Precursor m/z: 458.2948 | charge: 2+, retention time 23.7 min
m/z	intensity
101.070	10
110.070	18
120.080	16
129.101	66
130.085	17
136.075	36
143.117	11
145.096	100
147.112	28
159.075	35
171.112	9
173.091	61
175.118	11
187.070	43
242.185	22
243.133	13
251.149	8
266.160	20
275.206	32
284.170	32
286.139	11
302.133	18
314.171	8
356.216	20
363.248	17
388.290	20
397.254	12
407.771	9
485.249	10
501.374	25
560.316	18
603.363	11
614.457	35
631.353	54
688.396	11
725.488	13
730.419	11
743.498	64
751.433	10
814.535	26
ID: TAELLLKK
Estimated confidence: 99%
Mods: none
Formula: C42H78N10O12
Protein match: protein-tyrosine-phosphatase (Fjoh_4993, A5F9X4)
Protein positions: 195-202
Species: Flavobacterium johnsoniae
Precursor neutral mass: 914.575 Da
Residues the ladder does not order: none
Peak labels: 147.112 [y1 +K], 275.206 [y2 +K], 388.290 [y3 +L], 501.374 [y4 +L], 614.457 [y5 +L], 743.498 [y6 +E], 814.535 [y7 +A], 407.771 [y7^2+], 173.091 [b2 +TA], 302.133 [b3 +E], 129.101 [y1-H2O], 130.085 [y1-NH3], 725.488 [y6-H2O], 363.248 [y6-H2O^2+], 145.096 [a2], 242.185 [int LK], 243.133 [int EL], 314.171 [int AEL], 356.216 [int ELL]
Another precursor seems to contribute: DAVAYLHK [z=2] - 187.070 [b2], 284.170 [y2], 286.139 [b3], 397.254 [y3], 560.316 [y4], 631.353 [y5], 730.419 [y6]

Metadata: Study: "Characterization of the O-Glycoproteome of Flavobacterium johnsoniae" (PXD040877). Sample from Flavobacterium johnsoniae UW101. Sample details: strain: UW101; material: soluble fraction; extract: SDS-PAGE gel bands, trypsin digest. Digestion was done with trypsin. Spectra were acquired on Orbitrap Fusion Lumos.